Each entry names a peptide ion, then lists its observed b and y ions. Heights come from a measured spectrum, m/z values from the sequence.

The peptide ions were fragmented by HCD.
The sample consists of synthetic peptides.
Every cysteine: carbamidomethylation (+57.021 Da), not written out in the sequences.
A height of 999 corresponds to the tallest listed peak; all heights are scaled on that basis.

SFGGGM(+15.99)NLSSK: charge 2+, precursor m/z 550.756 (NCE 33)
(147.113,110) y1, (234.145,101) y2, (235.108,238) b2, (292.129,52) b3, (321.177,211) y3, (348.173,18) y6(2+), (349.151,6) b4, (376.684,17) y7(2+), (405.195,28) y8(2+), (406.172,5) b5,
(433.705,29) y9(2+), (434.261,56) y4, (507.240,45) y10(2+), (548.304,92) y5, (667.250,8) b7, (695.339,30) y6, (752.361,66) y7, (809.382,170) y8, (866.404,999) y9

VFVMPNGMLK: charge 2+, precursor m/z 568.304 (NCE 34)
(147.113,73) y1, (247.144,866) b2, (260.197,32) y2, (330.181,40) y6(2+), (346.213,174) b3, (391.237,25) y3, (395.701,19) y7(2+), (448.259,110) y4, (562.302,61) y5, (659.354,999) y6,
(790.395,500) y7, (889.463,480) y8, (1036.532,96) y9

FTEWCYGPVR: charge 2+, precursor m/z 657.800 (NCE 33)
(175.119,999) y1, (249.123,227) b2, (296.166,84) y5(2+), (428.262,180) y4, (591.325,290) y5, (751.356,488) y6, (937.435,518) y7, (1066.477,379) y8, (1167.525,160) y9

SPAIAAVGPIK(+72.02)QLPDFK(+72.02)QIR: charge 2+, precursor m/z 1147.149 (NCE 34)
(175.119,96) y1, (185.092,127) b2, (256.129,481) b3, (288.203,51) y2, (369.213,160) b4, (416.262,55) y3, (440.250,252) b5, (511.287,371) b6, (539.319,88) b11(2+), (610.356,106) b7,
(616.378,41) y4, (667.377,46) b8, (763.446,432) y5, (842.475,29) y13(2+), (878.473,38) y6, (975.526,685) y7, (1088.610,216) y8, (1216.668,233) y9, (1416.785,221) y10, (1626.921,510) y12,
(1683.943,999) y13, (1783.011,240) y14, (1854.048,143) y15, (1925.085,118) y16

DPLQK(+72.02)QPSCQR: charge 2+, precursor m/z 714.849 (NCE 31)
(175.119,264) y1, (213.087,353) b2, (303.178,38) y2, (326.171,281) b3, (454.230,999) b4, (550.240,17) y4, (627.793,409) b10(2+), (647.293,15) y5, (654.346,220) b5, (782.404,99) b6,
(879.457,9) b7, (975.468,16) y7

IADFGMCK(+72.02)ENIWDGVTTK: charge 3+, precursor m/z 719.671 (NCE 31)
(147.113,394) y1, (185.128,434) b2, (248.160,88) y2, (300.155,541) b3, (349.208,213) y3, (403.706,82) y7(2+), (504.245,258) b5, (505.298,276) y5, (562.741,13) b9(2+), (619.763,20) b10(2+),
(620.325,521) y6, (635.286,616) b6, (806.404,999) y7, (855.895,54) y14(2+), (919.488,474) y8, (1005.950,73) b17(2+), (1033.531,311) y9, (1162.574,113) y10

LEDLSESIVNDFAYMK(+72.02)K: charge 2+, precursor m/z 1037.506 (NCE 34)
(147.113,96) y1, (243.134,341) b2, (347.229,506) y2, (358.161,999) b3, (471.245,114) b4, (478.269,432) y3, (558.277,64) b5, (641.333,417) y4, (687.320,43) b6, (712.370,221) y5,
(774.352,45) b7, (859.438,235) y6, (974.465,162) y7, (1088.508,402) y8, (1187.577,484) y9, (1300.661,133) y10, (1387.693,253) y11, (1516.735,120) y12, (1603.767,170) y13, (1716.851,21) y14,
(1831.878,23) y15

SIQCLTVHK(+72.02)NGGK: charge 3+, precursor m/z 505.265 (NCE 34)
(147.113,417) y1, (201.123,543) b2, (204.134,117) y2, (261.156,264) y3, (329.182,50) b3, (356.690,296) y6(2+), (375.199,375) y4, (406.225,190) y7(2+), (456.749,279) y8(2+), (513.291,186) y9(2+),
(575.315,636) y5, (712.374,999) y6, (811.442,409) y7, (912.490,651) y8, (1025.574,366) y9